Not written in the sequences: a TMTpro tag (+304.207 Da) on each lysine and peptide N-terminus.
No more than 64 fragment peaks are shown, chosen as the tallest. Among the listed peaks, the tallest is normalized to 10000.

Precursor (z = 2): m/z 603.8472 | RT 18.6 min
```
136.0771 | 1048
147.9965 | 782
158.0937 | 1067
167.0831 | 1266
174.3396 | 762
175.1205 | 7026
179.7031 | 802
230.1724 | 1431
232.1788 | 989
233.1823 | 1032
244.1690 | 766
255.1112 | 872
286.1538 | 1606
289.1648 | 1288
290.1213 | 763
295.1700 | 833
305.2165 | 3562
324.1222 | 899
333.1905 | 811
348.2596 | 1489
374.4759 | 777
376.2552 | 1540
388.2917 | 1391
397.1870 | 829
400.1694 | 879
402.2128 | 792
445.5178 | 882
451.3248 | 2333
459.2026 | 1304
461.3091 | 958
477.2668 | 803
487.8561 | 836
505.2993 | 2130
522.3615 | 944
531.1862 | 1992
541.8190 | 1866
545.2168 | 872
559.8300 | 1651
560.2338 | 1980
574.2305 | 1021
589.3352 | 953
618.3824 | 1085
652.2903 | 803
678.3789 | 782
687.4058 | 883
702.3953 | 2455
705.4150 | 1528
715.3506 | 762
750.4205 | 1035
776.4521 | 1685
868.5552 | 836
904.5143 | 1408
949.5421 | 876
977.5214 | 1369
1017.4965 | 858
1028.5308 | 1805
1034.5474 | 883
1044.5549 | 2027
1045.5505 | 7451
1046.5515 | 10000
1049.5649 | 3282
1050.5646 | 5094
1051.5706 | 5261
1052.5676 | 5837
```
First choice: AEISAQQR
Confidence in the match: secure
PTMs: only the fixed ones
Molecular formula: C44[13C]7H88N14[15N]2O17
Monoisotopic mass: 1205.6689 Da
Backbone bonds with an ion: 7 of 7
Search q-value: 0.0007
Protein's organism: Mus musculus
Peak assignments: 175.1205: y(1), 702.3953: y(6), 376.2552: b(1), 505.2993: b(2), 618.3824: b(3), 705.4150: b(4), 776.4521: b(5), 904.5143: b(6), 158.0937: y(1)-NH3, 286.1538: y(2)-NH3, 687.4058: b(4)-H2O, 348.2596: a(1), 305.2165: tag ion

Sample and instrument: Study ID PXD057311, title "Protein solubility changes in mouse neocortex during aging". The sample under study is from Mus musculus. The study examines how protein solubility changes in mouse neocortex during aging, profiling the insoluble proteome (insolubilome) as a readout of proteostasis. Neocortex tissue fractions from mice of different ages were labelled with 18-plex TMT, pooled and fractionated, so every run contains all conditions. Sample details: run type: fraction series; material: neocortex; fraction: basic pH fraction 42. Protein cleavage by trypsin. Fragmentation: HCD; instrument: Orbitrap Exploris 480.